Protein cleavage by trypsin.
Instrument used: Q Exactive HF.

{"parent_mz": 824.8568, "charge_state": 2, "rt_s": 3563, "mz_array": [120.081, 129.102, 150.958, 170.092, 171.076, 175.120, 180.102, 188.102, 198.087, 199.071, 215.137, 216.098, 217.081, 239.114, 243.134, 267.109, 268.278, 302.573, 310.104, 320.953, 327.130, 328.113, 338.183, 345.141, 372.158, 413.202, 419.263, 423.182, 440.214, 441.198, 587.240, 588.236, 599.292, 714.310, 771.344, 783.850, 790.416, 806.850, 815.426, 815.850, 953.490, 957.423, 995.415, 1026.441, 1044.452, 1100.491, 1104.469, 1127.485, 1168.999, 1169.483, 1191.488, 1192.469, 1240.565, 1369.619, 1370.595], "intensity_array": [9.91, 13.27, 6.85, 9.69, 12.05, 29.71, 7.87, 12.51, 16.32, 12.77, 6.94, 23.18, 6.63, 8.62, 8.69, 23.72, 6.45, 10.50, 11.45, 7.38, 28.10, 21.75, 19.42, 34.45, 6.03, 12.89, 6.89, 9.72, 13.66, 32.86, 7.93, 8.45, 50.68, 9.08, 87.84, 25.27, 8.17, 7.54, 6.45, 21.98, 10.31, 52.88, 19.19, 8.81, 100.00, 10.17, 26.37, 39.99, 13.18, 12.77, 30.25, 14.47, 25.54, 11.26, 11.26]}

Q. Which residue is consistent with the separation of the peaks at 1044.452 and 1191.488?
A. The gap comes to 147.036. The residue that fits is methionine (M) with oxidation, residue mass 147.035.

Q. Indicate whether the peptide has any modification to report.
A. Yes, this peptide has oxidation on M5.

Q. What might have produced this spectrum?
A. QSELM(+15.99)SWGDNFYR [99%]

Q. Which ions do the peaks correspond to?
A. Imm-F (120.081); y1 (175.120); a2 (188.102); b2-H2O (198.087); b2-NH3 (199.071); internal-EL-CO (215.137); b2 (216.098); internal-SE (217.081); internal-EL (243.134); b3-H2O (327.130); b3-NH3 (328.113); y2 (338.183); b3 (345.141); b4-H2O (440.214); b4-NH3 (441.198); b5-NH3 (588.236); y4 (599.292); y6 (771.344); p-H2O²⁺ (815.850); y7 (957.423); y8-H2O (1026.441); y8 (1044.452); y9-CH4SO (1127.485); y9 (1191.488); y11-CH4SO (1369.619)

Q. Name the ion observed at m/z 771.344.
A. The peak at m/z 771.344 is y6: the last 6 residues (GDNFYR), charge 1+.